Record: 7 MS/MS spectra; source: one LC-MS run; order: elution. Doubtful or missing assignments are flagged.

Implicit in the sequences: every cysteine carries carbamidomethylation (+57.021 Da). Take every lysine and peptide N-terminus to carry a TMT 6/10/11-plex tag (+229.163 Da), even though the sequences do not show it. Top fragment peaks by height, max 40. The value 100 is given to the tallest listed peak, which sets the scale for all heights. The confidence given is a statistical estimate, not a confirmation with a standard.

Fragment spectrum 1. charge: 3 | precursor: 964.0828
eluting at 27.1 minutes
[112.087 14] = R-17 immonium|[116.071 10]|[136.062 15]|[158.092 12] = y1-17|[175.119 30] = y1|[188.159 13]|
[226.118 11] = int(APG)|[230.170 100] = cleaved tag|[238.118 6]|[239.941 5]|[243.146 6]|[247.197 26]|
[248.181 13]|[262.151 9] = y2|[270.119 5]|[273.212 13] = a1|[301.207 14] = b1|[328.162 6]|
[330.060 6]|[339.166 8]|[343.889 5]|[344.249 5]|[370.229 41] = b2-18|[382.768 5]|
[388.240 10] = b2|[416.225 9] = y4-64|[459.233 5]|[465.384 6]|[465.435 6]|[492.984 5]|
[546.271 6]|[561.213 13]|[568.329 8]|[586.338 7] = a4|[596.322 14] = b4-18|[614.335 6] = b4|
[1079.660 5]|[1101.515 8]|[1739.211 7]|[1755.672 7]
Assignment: ASPEPQRENAS[Phospho]PAPGTT[Phospho]AEEAM[Oxidation]SR picked at isotope +1 [20%]; or ASPEPQRENAS[Phospho]PAPGT[Phospho]TAEEAM[Oxidation]SR picked at isotope +1 [15%]; or AS[Phospho]PEPQRENAS[Phospho]PAPGTTAEEAM[Oxidation]SR picked at isotope +1 [5%]; or ASPEPQRENAS[Phospho]PAPGTTAEEAM[Oxidation]S[Phospho]R picked at isotope +1 [5%]
Localization is not certain.

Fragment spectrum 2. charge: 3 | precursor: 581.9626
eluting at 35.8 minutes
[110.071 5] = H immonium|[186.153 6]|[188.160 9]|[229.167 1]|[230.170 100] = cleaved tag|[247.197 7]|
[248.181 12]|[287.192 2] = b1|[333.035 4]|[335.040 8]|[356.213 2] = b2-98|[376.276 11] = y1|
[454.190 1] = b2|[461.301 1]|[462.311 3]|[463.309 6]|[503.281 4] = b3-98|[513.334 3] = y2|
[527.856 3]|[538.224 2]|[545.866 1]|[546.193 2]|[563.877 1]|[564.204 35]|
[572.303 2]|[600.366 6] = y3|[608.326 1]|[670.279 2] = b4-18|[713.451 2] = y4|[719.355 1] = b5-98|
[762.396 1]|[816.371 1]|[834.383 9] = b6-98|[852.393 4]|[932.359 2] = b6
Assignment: GS[Phospho]FSEDVISHK [99%]
Protein match: Microtubule-actin cross-linking factor 1, isoforms 1/2/3/4/5 (MACF1, Q9UPN3)
Peptide ends: one end was not made by the enzyme

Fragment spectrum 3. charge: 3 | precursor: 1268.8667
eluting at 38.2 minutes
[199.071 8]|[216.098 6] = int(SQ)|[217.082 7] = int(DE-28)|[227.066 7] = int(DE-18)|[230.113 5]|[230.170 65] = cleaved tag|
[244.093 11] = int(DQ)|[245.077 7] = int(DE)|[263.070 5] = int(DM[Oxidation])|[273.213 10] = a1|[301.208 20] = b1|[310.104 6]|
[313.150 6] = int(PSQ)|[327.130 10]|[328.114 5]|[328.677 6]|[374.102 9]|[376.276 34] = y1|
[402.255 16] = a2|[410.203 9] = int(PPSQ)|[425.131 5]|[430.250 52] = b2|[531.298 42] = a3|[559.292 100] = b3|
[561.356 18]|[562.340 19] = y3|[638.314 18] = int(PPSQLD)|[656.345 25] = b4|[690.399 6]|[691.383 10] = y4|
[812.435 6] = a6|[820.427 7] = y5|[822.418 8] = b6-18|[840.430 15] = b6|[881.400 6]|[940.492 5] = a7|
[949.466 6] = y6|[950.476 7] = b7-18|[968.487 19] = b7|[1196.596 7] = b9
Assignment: AEEPPSQLDQDT[Phospho]QVQDM[Oxidation]DEGSDDEEEGQ[Deamidated]K [85%]
Protein match: Splicing factor 3A subunit 1 (SF3A1, Q15459)

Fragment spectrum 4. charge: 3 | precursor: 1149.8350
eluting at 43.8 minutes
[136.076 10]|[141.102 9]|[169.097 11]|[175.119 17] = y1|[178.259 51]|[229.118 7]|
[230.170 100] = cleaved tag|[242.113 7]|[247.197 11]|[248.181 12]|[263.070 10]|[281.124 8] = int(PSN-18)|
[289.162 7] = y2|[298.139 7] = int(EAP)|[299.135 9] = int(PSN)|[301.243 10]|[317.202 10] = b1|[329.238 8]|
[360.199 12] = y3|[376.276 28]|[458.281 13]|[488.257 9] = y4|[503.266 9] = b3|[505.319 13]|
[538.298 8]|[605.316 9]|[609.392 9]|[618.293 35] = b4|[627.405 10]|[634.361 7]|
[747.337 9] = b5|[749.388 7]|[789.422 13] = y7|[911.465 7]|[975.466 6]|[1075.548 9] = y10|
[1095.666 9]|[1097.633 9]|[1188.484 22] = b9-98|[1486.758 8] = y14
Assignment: SGEDES[Phospho]QEDVLM[Oxidation]DEAPSNLSQASTLQANR picked at isotope +1 [75%]; or SGEDES[Phospho]QEDVLM[Oxidation]DEAPSN[Deamidated]LSQASTLQANR [10%]
A deamidated peptide is hard to tell from a heavier isotope of the unmodified one.
Protein match: E3 ubiquitin-protein ligase HUWE1 (HUWE1, Q7Z6Z7)

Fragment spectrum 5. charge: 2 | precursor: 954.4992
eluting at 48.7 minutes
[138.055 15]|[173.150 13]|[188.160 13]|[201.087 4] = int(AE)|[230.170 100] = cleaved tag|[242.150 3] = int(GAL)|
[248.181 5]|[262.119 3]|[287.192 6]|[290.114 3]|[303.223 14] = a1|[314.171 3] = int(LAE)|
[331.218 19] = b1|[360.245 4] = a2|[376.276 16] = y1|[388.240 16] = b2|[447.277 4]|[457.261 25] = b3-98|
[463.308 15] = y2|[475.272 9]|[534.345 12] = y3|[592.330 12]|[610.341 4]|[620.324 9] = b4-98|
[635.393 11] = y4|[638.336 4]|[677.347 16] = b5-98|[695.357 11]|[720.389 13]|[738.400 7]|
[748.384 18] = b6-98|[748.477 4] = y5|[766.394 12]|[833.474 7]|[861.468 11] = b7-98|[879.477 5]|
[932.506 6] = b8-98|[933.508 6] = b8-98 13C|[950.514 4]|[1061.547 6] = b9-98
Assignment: TGS[Phospho]YGALAEITASK picked at isotope +1 [95%]
Protein match: Protein phosphatase 1 regulatory subunit 12A (PPP1R12A, O14974)

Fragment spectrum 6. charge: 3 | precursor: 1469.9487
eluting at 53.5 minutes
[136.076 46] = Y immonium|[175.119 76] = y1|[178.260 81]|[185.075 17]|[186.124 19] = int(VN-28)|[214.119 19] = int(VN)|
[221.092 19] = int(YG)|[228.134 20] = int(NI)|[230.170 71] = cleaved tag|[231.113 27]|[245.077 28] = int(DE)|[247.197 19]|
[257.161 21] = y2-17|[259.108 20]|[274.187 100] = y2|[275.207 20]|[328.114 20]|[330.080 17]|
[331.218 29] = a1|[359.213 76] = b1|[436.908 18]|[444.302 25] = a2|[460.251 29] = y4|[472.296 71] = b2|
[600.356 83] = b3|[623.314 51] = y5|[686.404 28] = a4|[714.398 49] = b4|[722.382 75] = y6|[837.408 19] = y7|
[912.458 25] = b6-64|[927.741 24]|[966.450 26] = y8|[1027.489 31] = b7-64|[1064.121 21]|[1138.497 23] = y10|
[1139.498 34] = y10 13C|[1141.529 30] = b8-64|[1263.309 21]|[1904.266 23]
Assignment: EIQNM[Oxidation]DDNIDETY[Phospho]GVNVQFESDEEEGDEDVYGEVR picked at isotope +1 [45%]; or EIQNM[Oxidation]DDNIDETYGVNVQFES[Phospho]DEEEGDEDVYGEVR picked at isotope +1 [20%]; or EIQNM[Oxidation]DDNIDET[Phospho]YGVNVQFESDEEEGDEDVYGEVR picked at isotope +1 [15%]
Localization is not certain.
Protein match: U5 small nuclear ribonucleoprotein 200 kDa helicase (SNRNP200, O75643)

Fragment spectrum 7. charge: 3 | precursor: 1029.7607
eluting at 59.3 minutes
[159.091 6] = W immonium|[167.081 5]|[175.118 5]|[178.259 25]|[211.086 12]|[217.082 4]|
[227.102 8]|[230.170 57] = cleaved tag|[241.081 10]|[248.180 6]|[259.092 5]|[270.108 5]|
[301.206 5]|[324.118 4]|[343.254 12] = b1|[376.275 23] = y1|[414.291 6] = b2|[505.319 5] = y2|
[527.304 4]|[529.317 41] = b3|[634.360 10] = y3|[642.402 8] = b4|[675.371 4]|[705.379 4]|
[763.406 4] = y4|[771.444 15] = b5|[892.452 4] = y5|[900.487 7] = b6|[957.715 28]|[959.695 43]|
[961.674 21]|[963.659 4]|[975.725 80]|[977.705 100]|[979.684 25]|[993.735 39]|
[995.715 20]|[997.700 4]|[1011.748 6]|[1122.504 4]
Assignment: LADLEEES[Phospho]ESWDNS[Phospho]EAEEEEK picked at isotope +1 [40%]; or LADLEEES[Phospho]ES[Phospho]WDNSEAEEEEK picked at isotope +1 [40%]; or LADLEEESES[Phospho]WDNS[Phospho]EAEEEEK picked at isotope +1 [15%]
Localization is not certain.
Protein match: Folliculin (FLCN, Q8NFG4)

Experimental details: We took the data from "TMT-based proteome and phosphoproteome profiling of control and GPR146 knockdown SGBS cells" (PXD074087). The sample was obtained from Homo sapiens. Urea lysis, TCEP/chloroacetamide, Lys-C/trypsin digestion, HLB desalting; TiO2 phosphopeptide enrichment; TMT6plex labelling, pooling, high-pH RP fractionation; nLC1000 with 50 cm EasySpray C18, 70 min gradient, Orbitrap Fusion Lumos DDA positive mode, HCD. Sample conditions: strain: SGBS; material: preadipocyte cells; extract: TiO2-enriched phosphopeptides; multiplexed conditions: control and GPR146 knockdown, 3 replicates each. Protein cleavage by trypsin. Setup: Orbitrap Fusion Lumos, HCD.